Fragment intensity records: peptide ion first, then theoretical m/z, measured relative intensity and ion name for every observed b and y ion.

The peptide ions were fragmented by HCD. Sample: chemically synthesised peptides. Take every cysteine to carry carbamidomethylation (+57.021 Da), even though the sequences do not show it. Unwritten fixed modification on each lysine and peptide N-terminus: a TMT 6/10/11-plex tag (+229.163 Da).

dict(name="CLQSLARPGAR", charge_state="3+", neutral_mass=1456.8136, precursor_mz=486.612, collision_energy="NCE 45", masses=np.array([175.119,200.619,246.156,278.669,303.178,314.188,370.730,390.201,400.230,414.246,478.275,503.285,529.803,534.817,556.331,578.329,627.369,631.344,718.376,827.485,831.460,902.497]), heights=np.array([100,6,5,3,10,2,3,73,78,4,4,35,2,5,3,2,4,30,22,3,4,3]), label=["y1","y4++","y2","y5++","y3","y6++","y7++","b1","y4","y8++","y9++","b2","b7++","y10++","y5","b8++","y6","b3","b4","y8","b5","b6"])

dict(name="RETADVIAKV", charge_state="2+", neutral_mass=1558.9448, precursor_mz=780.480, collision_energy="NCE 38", masses=np.array([386.271,401.716,475.344,515.314,546.381,659.465,687.399,721.940,758.534,802.426,873.561,901.494,1014.578,1045.646,1085.615,1174.688]), heights=np.array([24,5,22,9,25,13,8,55,47,100,8,12,7,8,11,12]), label=["b1","b5++","y2","b2","y3","y4","b4","b9++","y5","b5","y6","b6","b7","y8","b8","y9"])

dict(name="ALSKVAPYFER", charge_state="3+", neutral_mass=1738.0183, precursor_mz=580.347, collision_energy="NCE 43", masses=np.array([175.119,226.119,301.207,304.162,414.291,429.794,451.230,479.328,501.323,514.847,563.373,614.293,619.858,644.905,663.374,711.346,718.439,719.916,782.383,782.961,858.581,881.452,957.650,1028.687,1325.741]), heights=np.array([100,4,43,7,21,60,8,57,12,88,7,3,3,20,8,25,4,9,15,6,1,9,2,2,1]), label=["y1","y3++","b1","y2","b2","b4++","y3","b5++","b3","b6++","b7++","y4","y8++","b8++","y9++","y5","b9++","y10++","y6","b10++","b4","y7","b5","b6","y9"])

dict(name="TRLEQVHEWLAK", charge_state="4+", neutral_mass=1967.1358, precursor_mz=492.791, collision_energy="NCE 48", masses=np.array([244.163,300.705,331.218,365.226,373.742,376.276,408.230,429.256,447.313,478.790,487.319,547.319,560.397,600.403,611.841,729.446,746.476,857.504,956.573]), heights=np.array([8,2,3,53,19,54,3,99,100,34,4,22,25,1,6,13,5,21,10]), label=["b2++","b3++","b1","b4++","y4++","y1","b8+++","b5++","y2","b6++","b2","b7++","y3","b3","b8++","b4","y4","b5","b6"])

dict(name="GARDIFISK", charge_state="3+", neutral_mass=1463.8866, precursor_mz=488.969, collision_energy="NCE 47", masses=np.array([120.081,257.669,287.192,315.182,358.229,371.724,376.276,445.258,463.308,514.330,576.392,629.357,723.460,889.509]), heights=np.array([100,20,10,77,22,10,37,10,97,5,33,10,15,7]), label=["imm(F)","b3++","b1","b4++","b2","b5++","y1","b6++","y2","b3","y3","b4","y4","b6"])

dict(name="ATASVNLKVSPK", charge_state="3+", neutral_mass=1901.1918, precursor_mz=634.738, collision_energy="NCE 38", masses=np.array([301.207,376.276,402.255,473.328,508.847,560.361,565.389,622.392,659.429,671.927,715.443,750.979,773.435,801.503,886.520,1016.687,1243.814,1342.882]), heights=np.array([43,32,25,95,20,70,16,100,48,43,39,11,25,25,14,7,5,2]), label=["b1","y1","b2","y2","y5++","y3","y6++","b8++","y4","b9++","b10++","y10++","b6","y11++","b7","y5","y7","y8"])

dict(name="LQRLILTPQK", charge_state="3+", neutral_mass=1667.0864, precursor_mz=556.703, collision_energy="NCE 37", masses=np.array([301.197,314.211,343.254,351.721,370.753,376.276,427.295,471.313,483.837,504.334,534.361,599.398,601.387,627.414,646.916,663.427,702.435,740.498,815.519,853.582,928.603,966.666,1041.687,1067.714]), heights=np.array([35,24,9,6,9,31,18,4,19,19,24,3,100,1,7,6,22,1,9,4,4,6,3,7]), label=["y3++","b3++","b1","y4++","b4++","y1","b5++","b2","b6++","y2","b7++","y8++","y3","b3","b9++","y9++","y4","b4","y5","b5","y6","b6","y7","b7"])